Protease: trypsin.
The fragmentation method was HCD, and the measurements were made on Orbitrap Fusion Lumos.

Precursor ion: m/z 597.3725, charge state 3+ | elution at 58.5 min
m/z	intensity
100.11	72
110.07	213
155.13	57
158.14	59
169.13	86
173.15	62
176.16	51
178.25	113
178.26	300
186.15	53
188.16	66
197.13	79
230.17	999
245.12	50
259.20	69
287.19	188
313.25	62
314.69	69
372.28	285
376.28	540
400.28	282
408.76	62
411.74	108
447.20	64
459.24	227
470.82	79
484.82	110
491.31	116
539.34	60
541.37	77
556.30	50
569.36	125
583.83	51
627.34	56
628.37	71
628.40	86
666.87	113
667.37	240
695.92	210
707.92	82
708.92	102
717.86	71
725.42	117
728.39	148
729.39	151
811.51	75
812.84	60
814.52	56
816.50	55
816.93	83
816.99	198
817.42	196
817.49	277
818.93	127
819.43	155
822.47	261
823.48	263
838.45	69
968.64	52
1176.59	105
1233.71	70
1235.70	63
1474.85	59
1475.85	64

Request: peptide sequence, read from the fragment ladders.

The precursor ion at m/z 597.3725 carries charge 3+, so its neutral mass is 1789.096 Da.

y series | from C-terminus | start H2O + H+ (19.018):
y1 376.28: +357.26 = K(+229.16)
y2 491.31: +115.03 = D
y3 628.37: +137.06 = H
y4 725.42: +97.05 = P
y5 822.47: +97.05 = P
MH+ - last y ion: 967.63 = a stretch that the mass alone does not identify

Reading from the N-terminal end, the b series starts at a proton (1.007):
b1 287.19: +286.18 = G with the terminal +229.16
b2 400.28: +113.09 = L/I
b(n) 968.64: +568.36 = a stretch that the mass alone does not identify

What the steps support is (tmt)-GL[568.36]PPHDK(tmt); they leave the rest open. I and L are not distinguished.

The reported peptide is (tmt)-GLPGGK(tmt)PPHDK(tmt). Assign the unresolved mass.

PGGK(tmt) weighs 568.354, for the gap of 568.36.
Whole peptide: calculated 1789.082 Da, measured 1789.096.

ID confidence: confident, 99%
Peak annotations: H immonium (110.07), intact tag (230.17), a_1 (259.20), b_1 (287.19), y_3(2+) (314.69), a_2 (372.28), y_1 (376.28), b_2 (400.28), y_5(2+) (411.74), int PPHD (447.20), b_6(2+) (484.82), y_2 (491.31), int PGGK(tmt) (569.36), y_3 (628.37), y_9(2+) (695.92), b_10(2+) (707.92), y_4 (725.42), y_5 (822.47), y_5 iso1 (823.48), b_6 (968.64)